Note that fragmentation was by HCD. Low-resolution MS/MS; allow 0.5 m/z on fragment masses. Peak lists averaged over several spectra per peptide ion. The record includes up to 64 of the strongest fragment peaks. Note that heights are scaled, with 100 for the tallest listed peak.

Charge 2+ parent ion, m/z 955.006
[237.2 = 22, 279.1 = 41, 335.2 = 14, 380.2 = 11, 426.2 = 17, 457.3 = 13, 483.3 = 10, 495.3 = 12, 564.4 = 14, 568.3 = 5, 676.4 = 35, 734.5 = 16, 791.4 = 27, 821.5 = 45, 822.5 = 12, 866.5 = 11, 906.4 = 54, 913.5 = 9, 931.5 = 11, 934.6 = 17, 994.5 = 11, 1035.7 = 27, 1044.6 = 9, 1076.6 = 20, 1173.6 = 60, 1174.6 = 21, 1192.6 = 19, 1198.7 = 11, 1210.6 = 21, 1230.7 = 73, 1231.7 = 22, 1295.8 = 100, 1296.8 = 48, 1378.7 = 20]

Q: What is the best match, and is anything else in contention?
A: YDFSTPYTISGIQAL[Label:13C(6)]VK
Certainty: 0.99

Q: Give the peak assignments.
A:
y12	1295.8
y12+i	1296.8
y8	821.5
b2	279.1
y10	1035.7
y9	934.6
b3	426.2
y7	734.5
y5	564.4
y8+i	822.5
b4-H2O	495.3
y11	1198.7

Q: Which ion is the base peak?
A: The peak at m/z 1295.8 is assigned to y12, which represents the last 12 residues (PYTISGIQALVK), charge 1+.